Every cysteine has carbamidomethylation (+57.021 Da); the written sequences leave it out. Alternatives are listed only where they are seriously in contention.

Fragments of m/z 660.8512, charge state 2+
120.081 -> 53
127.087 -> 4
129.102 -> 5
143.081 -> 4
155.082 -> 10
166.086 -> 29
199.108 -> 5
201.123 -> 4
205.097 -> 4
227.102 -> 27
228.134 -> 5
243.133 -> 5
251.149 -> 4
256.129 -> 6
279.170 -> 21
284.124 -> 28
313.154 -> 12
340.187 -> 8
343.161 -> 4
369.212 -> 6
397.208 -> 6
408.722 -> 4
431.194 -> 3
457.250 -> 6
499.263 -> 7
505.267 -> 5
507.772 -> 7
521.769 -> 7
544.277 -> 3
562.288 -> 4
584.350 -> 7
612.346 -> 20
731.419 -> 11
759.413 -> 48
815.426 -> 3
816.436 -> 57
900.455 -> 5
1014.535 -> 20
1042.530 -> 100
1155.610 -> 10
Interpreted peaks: Imm-F (120.081); int. GP-CO (127.087); b2+ (143.081); int. GP (155.082); y1+ (166.086); int. PE-CO (199.108); int. FG (205.097); int. PE (227.102); int. EL (243.133); y2+ (279.170); int. GPE (284.124); int. PEL (340.187); int. GPEL (397.208); b8++ (408.722); int. FGPE (431.194); b9++ (457.250); b5+ (499.263); y4+ (505.267); b10++ (521.769); y5-H2O+ (544.277); y5+ (562.288); a6+ (584.350); b6+ (612.346); a7+ (731.419); b7+ (759.413); b8+ (816.436); a10+ (1014.535); b10+ (1042.530); b11+ (1155.610)
Peptide matches:
#1 AAARELFGPELF 99%
Mods: none | Elemental formula: C62H93N15O17 | Bond coverage: 8 of 11 | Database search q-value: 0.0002 | Protein: Replication factor C subunit 4 (RFC4, P35249) | Neutral mass: 1319.688 Da | Order not shown by the fragments: A3-E5

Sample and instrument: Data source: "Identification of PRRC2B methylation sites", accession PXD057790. Species sampled: Homo sapiens. Anti-HA immunoprecipitation from HEK 293T cells; S-trap digestion with chymotrypsin, reduction and alkylation, Oasis HLB cleanup; nanoAcquity nanoLC on Q Exactive Plus, DDA Top10; Proteome Discoverer search for arginine methylation. Recorded for this sample: strain: HEK 293T; extract: chymotrypsin digest. Protein digestion was performed with chymotrypsin. The method of fragmentation was HCD.